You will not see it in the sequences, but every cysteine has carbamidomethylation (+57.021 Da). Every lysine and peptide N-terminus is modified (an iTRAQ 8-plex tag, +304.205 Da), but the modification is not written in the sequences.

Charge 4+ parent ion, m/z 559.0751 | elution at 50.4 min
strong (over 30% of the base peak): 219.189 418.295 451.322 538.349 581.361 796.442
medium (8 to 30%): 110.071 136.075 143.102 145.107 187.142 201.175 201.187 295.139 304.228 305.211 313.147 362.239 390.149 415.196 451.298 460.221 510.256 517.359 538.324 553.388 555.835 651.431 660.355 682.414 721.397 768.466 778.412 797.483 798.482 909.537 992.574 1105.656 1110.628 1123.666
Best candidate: LYTGGITLPTNFLSK
Conf.: 99%
Other contenders: none
Modifications: only the fixed ones
Elemental formula: C90[13C]14H169N23[15N]2O28
Theoretical neutral mass: 2232.2979 Da
Explained intensity: 56%
Bond coverage: 9 of 14
Annotation:
451.322	y1 +K
538.349	y2 +S
651.431	y3 +L
1110.628	y7
555.835	y7^2
418.295	b1 +L
581.361	b2 +Y
682.414	b3 +T
796.442	b5 +GG
909.537	b6 +I
1123.666	b8 +TL
992.574	b7-18
1105.656	b8-18
460.221	internal PTNF
136.075	imm. Y
305.211	whole tag

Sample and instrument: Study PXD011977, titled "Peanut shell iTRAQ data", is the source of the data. Sample: Arachis hypogaea. Conditions of this sample: run type: fraction series; material: shell; extract: high-pH reversed-phase peptide fraction; itraq channels: mixed treatment conditions. The protease here was trypsin. Which instrument? TripleTOF 5600.